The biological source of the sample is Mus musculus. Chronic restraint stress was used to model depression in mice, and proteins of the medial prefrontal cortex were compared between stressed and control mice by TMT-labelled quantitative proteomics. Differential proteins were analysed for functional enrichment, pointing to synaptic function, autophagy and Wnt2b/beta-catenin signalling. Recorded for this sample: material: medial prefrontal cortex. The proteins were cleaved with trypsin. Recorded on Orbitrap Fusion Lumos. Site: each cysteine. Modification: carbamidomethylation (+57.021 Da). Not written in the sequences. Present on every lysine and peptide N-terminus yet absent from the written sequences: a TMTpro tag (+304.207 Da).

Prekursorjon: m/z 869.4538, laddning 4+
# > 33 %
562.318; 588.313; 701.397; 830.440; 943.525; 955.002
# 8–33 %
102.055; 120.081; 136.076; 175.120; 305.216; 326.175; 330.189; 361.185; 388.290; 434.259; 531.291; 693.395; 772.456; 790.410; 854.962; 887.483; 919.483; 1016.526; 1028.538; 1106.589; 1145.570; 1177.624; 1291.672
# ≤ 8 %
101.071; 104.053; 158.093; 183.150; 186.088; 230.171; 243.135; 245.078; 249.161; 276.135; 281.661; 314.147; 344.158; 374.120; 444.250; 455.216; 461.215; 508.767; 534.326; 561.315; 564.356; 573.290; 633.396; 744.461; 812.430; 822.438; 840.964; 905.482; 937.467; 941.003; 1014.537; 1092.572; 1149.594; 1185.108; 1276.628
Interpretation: EQPLDEEMKEAFQNAYLELGGLGER, 99%
Monoisotopic mass: 3473.7634 Da
Matched intensity: 87%
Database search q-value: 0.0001
Protein match: Sodium/potassium-transporting ATPase subunit alpha-3 (Atp1a3, Q6PIC6)
Protein's organism: Mus musculus
Neutral mass: 3473.786 Da
Residues whose order the peaks leave open: P3-L4, M8-K9, G21-L22, G23-E24
Peaks accounted for:
  101.07 Imm-Q
  102.06 Imm-E
  104.05 Imm-M
  120.08 Imm-F
  136.08 Imm-Y
  158.09 y(1)-NH3
  175.12 y(1)
  186.09 NA internal
  243.14 LE internal
  245.08 DE internal
  276.14 FQ internal
  305.22 whole tag
  314.15 QNA internal
  326.18 PLD internal
  344.16 y(3)-NH3
  361.19 y(3)
  374.12 DEE internal
  434.26 b(1)
  455.22 PLDE internal
  461.22 AFQN internal
  531.29 y(5)
  534.33 a(2)
  562.32 b(2)
  564.36 MK internal
  588.31 y(6)
  633.40 KEA internal
  693.40 EMK internal
  701.40 y(7)
  744.46 a(4)
  772.46 b(4)
  812.43 y(8)-H2O
  822.44 EEMK internal
  830.44 y(8)
  854.96 b(9)²⁺
  887.48 b(5)
  919.48 b(10)²⁺
  943.53 y(9)
  955.00 b(11)²⁺
  1016.53 b(6)
  1028.54 b(12)²⁺
  1092.57 b(13)²⁺
  1106.59 y(10)
  1145.57 b(7)
  1149.59 b(14)²⁺
  1177.62 y(11)
  1185.11 b(15)²⁺
  1291.67 y(12)